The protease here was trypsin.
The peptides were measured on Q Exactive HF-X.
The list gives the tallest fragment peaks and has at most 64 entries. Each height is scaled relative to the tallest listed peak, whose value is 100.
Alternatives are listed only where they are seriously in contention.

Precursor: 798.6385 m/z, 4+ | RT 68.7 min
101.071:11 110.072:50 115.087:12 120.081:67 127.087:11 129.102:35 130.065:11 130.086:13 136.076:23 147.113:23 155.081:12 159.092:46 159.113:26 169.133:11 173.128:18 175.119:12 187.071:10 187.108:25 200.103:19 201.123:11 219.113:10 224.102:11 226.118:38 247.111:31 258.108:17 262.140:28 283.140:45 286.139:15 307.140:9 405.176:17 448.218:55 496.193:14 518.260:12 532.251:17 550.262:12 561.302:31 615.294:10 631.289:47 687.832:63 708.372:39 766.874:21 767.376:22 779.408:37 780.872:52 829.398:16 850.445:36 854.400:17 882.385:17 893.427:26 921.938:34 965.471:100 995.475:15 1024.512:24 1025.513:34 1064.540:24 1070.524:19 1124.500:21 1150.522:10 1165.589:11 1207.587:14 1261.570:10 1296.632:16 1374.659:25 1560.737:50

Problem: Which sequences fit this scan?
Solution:
1. DGWHSWLIEHLWPQGPSTVDAAFLWDK | 0.99

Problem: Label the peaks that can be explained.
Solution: {"965.47": "y8", "120.08": "Imm-F", "687.83": "b11^2+", "448.22": "y3", "780.87": "b12^2+", "1560.74": "b12", "110.07": "Imm-H", "631.29": "b10^2+", "159.09": "Imm-W", "283.14": "int PQG", "708.37": "y5", "226.12": "int PQ", "779.41": "y6", "850.45": "y7", "129.10": "y1-18", "921.94": "b15^2+", "1025.51": "y18-18^2+", "561.30": "y4", "262.14": "y2", "893.43": "b14^2+", "1374.66": "b11", "1064.54": "y9", "147.11": "y1", "173.13": "int TV-28", "258.11": "int DAA", "882.39": "b7", "405.18": "int DAAF", "829.40": "b13^2+", "995.48": "b8", "286.14": "int PST", "496.19": "b4", "130.09": "y1-17", "155.08": "int GP", "201.12": "int TV", "1165.59": "y10", "127.09": "int GP-28", "101.07": "Imm-Q", "187.07": "int DA", "1261.57": "b10", "219.11": "int AF"}

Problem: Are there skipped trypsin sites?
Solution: No, none.